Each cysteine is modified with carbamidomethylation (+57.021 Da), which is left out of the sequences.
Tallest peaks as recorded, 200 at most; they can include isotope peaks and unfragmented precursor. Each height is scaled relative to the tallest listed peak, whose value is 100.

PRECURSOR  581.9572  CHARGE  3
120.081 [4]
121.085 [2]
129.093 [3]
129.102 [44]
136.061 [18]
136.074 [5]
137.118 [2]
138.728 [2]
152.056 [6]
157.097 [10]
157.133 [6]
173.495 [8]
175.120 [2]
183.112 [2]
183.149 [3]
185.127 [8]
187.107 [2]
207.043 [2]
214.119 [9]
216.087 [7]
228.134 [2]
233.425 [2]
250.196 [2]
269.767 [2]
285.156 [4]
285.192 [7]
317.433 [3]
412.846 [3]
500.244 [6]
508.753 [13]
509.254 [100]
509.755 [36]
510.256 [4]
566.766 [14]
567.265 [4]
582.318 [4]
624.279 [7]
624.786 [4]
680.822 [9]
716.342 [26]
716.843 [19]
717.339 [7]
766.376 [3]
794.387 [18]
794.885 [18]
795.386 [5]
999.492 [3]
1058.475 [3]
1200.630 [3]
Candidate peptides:
1. GVGVALDDPYENYR(+10)R(+10) 99%
Mods: a heavy SILAC label on R14 and a heavy SILAC label on R15
Calculated mass: 1742.8491 Da
Mass error: +0.4 ppm
Share of listed intensity explained: 75%
Backbone bonds with an ion: 8 of 14
Protein: Calcium homeostasis endoplasmic reticulum protein (CHERP, Q8IWX8)
Position in protein: 885-899
Taxon: Homo sapiens
Order not shown by the fragments: G1-V2, P9-R14
Peaks accounted for: {"129.10": "a2", "136.07": "immonium Y", "157.10": "b2", "185.13": "y1", "214.12": "b3", "228.13": "internal-GVA", "500.24": "y7-H2O++", "509.25": "y7++", "509.76": "y7++ iso1", "510.26": "y7++ iso2", "566.77": "y8++", "567.27": "y8++ iso1", "624.28": "y9++", "624.79": "y9++ iso1", "680.82": "y10++", "716.34": "y11++", "716.84": "y11++ iso1", "717.34": "y11++ iso2", "794.39": "y13++", "794.89": "y13++ iso1", "795.39": "y13++ iso2", "999.49": "y7-H2O"}

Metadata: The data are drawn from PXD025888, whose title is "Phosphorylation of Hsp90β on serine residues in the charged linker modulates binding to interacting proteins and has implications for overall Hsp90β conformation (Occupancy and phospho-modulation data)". Sample: Homo sapiens. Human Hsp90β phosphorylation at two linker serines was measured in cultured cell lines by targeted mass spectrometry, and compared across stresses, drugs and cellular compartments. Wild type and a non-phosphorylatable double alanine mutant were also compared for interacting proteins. Mass spectrometer used: Orbitrap Fusion.